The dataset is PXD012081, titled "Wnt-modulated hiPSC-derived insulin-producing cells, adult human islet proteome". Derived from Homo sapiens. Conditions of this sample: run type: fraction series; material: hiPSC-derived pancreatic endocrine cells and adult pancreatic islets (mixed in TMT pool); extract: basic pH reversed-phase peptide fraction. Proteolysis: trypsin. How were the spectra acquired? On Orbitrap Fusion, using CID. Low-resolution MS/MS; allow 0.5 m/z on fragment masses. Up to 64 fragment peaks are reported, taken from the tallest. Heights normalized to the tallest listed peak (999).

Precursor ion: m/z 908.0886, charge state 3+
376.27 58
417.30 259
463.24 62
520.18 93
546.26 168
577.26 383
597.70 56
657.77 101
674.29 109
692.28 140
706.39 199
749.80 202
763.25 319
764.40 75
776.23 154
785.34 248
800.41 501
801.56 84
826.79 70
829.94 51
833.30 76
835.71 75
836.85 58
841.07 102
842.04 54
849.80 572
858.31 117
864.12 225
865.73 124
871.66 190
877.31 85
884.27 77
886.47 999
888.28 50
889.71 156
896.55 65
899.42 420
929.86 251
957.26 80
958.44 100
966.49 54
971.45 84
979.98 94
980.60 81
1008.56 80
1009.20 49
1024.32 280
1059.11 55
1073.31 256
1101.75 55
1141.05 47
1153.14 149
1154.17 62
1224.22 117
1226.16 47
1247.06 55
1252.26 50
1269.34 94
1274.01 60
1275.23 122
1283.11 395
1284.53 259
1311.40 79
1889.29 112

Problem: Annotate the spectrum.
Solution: {"849.80": "b11^2+", "577.26": "y4 or y9^2+", "763.25": "y6", "1024.32": "y8", "417.30": "b3^2+", "1073.31": "b15^2+", "929.86": "b12^2+", "785.34": "b10^2+", "864.12": "y7", "749.80": "b9^2+", "706.39": "y5 or b8^2+", "776.23": "b10-H2O^2+", "1153.14": "y9", "865.73": "y15^2+", "1224.22": "y10", "520.18": "y3", "971.45": "b13-H2O^2+", "980.60": "b13^2+", "1008.56": "b14^2+", "1311.40": "y11", "833.30": "b3", "764.40": "y6 13C", "1154.17": "y9 13C", "463.24": "y2", "376.27": "y1", "597.70": "b6^2+", "1101.75": "b16^2+"}

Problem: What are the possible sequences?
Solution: (tmt)-MK(tmt)DC(cam)SNGC(cam)SAEC(cam)TGEGGSK(tmt) (confidence 99%)

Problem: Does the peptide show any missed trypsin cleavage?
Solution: Yes, 1: after K2.